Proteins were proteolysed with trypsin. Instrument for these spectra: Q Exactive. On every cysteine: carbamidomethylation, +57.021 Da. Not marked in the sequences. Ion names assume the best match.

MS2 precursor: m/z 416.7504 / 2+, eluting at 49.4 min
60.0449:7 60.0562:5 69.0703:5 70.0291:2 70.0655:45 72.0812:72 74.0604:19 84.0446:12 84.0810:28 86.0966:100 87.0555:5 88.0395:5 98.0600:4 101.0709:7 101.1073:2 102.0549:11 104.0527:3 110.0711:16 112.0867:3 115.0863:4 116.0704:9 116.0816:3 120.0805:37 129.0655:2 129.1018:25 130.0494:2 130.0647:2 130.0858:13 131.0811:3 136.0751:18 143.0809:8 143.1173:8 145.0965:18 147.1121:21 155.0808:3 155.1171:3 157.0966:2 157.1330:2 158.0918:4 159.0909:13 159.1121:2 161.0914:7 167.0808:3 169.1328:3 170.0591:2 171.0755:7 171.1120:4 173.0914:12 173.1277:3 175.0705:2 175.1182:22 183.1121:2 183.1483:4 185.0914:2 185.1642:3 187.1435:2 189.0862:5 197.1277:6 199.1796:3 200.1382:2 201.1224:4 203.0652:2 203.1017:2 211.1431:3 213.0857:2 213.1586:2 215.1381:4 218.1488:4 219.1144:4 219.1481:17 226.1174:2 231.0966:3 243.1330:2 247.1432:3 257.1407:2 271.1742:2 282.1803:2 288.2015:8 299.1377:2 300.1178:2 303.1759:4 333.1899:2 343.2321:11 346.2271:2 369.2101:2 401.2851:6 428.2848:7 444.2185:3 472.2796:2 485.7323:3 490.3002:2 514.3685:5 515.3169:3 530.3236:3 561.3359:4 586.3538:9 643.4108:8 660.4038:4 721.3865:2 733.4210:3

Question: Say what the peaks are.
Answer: 147.1121 y1 +K, 343.2321 y3 +PV, 490.3002 y4 +F, 561.3359 y5 +A, 660.4038 y6 +V, 173.0914 b2 +TA, 129.1018 y1-H2O, 130.0858 y1-NH3, 155.0808 b2-H2O, 74.0604 a1, 145.0965 a2, 70.0655 immonium P, 72.0812 immonium V, 84.0810 immonium K-NH3, 101.1073 immonium K, 120.0805 immonium F

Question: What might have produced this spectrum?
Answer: TAVAFPVK
Est. probability: 85%
Apparently also in the isolation window: VFASPLAK (2+), giving 218.1488 y2, 247.1432 b2, 428.2848 y4, 515.3169 y5, 586.3538 y6, 733.4210 y7